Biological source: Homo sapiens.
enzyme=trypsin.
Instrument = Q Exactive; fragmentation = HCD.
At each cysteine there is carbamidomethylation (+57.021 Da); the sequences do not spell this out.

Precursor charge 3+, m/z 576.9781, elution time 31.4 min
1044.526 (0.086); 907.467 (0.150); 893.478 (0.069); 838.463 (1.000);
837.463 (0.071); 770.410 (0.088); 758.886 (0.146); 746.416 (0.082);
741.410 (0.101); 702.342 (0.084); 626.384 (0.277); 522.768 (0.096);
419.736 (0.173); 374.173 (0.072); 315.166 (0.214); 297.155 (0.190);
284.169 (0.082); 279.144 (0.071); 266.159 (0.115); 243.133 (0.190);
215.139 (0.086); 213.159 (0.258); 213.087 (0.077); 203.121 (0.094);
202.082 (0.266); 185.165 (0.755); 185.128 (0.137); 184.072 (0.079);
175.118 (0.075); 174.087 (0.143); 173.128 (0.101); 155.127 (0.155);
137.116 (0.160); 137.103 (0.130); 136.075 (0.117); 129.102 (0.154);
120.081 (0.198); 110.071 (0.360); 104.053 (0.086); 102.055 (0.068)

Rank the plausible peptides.
LVLEMVHHNTASLEK[Label:13C(6)15N(2)]
Estimated confidence: 0.99
Close rivals: none found

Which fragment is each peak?
102.055 [imm(E)], 104.053 [imm(M)], 110.071 [imm(H)], 137.116 [y1-H2O], 155.127 [y1], 185.165 [a2], 213.159 [b2], 266.159 [y2-H2O], 284.169 [y2], 374.173 [LEM internal], 522.768 [y9²⁺], 702.342 [y12²⁺], 758.886 [y13²⁺], 770.410 [y7], 907.467 [y8], 1044.526 [y9]

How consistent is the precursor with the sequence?
Error +0.3 ppm vs. calculated m/z 576.9779.

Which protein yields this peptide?
Tyrosine-protein kinase BAZ1B (BAZ1B, Q9UIG0), residues 87 to 101.